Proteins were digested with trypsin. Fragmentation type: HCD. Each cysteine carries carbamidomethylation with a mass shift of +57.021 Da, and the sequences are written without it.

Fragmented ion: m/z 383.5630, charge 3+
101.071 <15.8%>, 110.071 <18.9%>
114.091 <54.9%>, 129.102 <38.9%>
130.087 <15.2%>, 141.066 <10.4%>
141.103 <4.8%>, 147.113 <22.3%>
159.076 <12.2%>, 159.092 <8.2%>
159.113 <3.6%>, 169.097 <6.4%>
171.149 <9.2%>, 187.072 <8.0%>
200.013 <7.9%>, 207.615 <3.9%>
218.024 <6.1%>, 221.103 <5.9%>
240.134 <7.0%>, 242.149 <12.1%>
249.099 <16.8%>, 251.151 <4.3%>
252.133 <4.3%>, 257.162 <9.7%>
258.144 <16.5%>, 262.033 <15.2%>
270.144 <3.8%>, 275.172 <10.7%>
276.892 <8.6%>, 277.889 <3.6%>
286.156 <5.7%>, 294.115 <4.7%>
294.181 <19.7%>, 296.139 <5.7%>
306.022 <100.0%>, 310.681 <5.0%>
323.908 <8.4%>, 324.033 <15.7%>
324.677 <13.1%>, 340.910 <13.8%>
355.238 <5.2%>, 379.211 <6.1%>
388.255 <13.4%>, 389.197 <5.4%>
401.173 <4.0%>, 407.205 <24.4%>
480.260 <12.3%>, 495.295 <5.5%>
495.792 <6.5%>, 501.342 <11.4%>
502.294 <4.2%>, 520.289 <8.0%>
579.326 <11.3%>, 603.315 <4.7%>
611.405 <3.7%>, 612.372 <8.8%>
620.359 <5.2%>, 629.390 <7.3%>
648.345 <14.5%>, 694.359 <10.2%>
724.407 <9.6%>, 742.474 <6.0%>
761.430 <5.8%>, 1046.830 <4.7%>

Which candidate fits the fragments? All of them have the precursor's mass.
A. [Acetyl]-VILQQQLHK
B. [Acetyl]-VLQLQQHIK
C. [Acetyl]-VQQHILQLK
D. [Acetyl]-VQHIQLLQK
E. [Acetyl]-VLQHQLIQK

Which one? D, [Acetyl]-VQHIQLLQK. The b and y ions that match come to 1 for A, 1 for B, 7 for C, 12 for D and 9 for E.

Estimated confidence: 99%
Interpreted peaks: immonium Q 101.071; immonium H 110.071; a1+ 114.091; y1-H2O+ 129.102; y1-NH3+ 130.087; y1+ 147.113; a2+ 242.149; b2-H2O+ 252.133; y2-H2O+ 257.162; y2-NH3+ 258.144; b2+ 270.144; y2+ 275.172; b5++ 324.677; a3+ 379.211; y3+ 388.255; b3-H2O+ 389.197; b3+ 407.205; y8-NH3++ 495.792; y4+ 501.342; b4+ 520.289; y5-NH3+ 612.372; y5+ 629.390; b5+ 648.345; y6+ 742.474; b6+ 761.430